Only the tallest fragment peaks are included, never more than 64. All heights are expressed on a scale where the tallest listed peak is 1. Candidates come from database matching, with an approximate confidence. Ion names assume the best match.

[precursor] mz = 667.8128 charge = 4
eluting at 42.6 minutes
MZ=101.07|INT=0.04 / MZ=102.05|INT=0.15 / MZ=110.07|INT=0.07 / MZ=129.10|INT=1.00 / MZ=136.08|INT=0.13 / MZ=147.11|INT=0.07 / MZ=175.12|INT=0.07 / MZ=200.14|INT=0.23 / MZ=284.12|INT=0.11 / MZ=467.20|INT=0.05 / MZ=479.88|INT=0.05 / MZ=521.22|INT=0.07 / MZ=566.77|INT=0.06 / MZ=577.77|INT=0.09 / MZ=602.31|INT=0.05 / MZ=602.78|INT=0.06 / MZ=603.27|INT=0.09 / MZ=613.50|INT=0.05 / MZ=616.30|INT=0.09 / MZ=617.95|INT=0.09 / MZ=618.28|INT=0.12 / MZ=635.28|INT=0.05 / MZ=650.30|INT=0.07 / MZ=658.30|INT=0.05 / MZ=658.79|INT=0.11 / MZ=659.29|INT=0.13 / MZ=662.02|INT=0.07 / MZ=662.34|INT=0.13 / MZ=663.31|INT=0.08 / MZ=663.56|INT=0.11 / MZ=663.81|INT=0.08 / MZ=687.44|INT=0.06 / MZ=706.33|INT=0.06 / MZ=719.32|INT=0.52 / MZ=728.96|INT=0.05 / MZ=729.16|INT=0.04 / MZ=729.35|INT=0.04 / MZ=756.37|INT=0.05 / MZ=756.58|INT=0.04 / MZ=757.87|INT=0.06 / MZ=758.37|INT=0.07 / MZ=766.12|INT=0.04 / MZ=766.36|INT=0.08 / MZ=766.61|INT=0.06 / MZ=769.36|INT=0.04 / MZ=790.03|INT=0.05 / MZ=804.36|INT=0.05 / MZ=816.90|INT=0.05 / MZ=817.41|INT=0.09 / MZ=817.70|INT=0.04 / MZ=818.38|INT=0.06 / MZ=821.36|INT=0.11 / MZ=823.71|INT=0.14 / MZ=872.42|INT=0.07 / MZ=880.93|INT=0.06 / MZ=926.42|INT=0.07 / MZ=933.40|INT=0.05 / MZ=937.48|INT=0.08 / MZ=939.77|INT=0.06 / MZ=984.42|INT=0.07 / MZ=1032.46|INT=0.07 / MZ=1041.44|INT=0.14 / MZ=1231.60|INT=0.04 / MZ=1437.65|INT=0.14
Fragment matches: 102.05 imm E | 136.08 imm Y | 175.12 y1+ | 200.14 b2+ | 284.12 internal-PAD | 479.88 y12+++ | 521.22 y8++ | 566.77 b11++ | 577.77 y9++ | 616.30 b12++ | 617.95 y16+++ | 618.28 y16+++ isotope | 635.28 y10++ | 663.31 prec-H2O++++ | 663.56 prec-NH3++++ | 663.81 prec-NH3++++ isotope | 706.33 y5+ | 719.32 y12++ | 757.87 b15++ | 758.37 b15++ isotope | 790.03 y21+++ | 817.41 b8+ | 821.36 y6+ | 823.71 y22+++ | 926.42 y16++ | 984.42 y7+ | 1041.44 y8+ | 1231.60 b12+ | 1437.65 y12+
Rank 1: AKTSDAKDPM(+15.99)AVPADLGYDENC(+57.02)KR
P(correct): 0.99
Mods: oxidation on M10 and carbamidomethylation on C22; Chemical formula: C110H178N32O41S2; Calculated mass: 2667.2269 Da; Precursor mass error: -1.8 ppm; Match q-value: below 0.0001; Residues the ladder does not order: A1-K2, S4-D8, P9-A11, P13-A14, E20-K23

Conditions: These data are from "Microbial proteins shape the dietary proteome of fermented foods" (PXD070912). Experimental condition: material: tempeh; extract: SDS lysate, S-Trap tryptic peptides. Digested with trypsin. MS instrument: Orbitrap Exploris 480 | fragmentation: HCD.